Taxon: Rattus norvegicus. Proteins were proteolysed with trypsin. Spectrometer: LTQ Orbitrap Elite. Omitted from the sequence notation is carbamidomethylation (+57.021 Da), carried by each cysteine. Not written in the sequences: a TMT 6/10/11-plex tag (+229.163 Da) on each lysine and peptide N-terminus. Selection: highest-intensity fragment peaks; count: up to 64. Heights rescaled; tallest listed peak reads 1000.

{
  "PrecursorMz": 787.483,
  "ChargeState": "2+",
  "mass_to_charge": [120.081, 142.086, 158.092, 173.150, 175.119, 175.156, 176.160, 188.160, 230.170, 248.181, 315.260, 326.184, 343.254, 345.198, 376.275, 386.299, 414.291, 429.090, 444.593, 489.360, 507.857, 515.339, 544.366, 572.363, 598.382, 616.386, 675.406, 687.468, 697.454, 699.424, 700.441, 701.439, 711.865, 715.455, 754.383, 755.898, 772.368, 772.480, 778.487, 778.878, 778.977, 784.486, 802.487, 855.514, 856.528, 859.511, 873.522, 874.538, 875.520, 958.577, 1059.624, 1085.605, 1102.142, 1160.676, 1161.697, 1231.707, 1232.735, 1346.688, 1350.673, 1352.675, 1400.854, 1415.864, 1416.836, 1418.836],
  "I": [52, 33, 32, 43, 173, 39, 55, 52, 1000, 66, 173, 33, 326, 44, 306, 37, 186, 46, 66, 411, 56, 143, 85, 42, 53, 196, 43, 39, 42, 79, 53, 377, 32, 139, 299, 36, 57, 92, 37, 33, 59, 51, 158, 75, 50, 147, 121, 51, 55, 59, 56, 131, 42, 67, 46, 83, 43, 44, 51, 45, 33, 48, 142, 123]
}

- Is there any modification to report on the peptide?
  No.

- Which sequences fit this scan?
  1. LATTVSAPDLK 99%

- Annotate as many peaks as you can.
  230.170: cleaved tag, 315.260: a1, 343.254: b1, 376.275: y1, 386.299: a2, 414.291: b2, 489.360: y2, 515.339: b3, 598.382: b4-H2O, 616.386: b4, 701.439: y4, 715.455: b5, 772.480: y5, 802.487: b6, 855.514: b7-H2O, 859.511: y6, 873.522: b7, 958.577: y7, 1059.624: y8, 1085.605: b9, 1160.676: y9, 1231.707: y10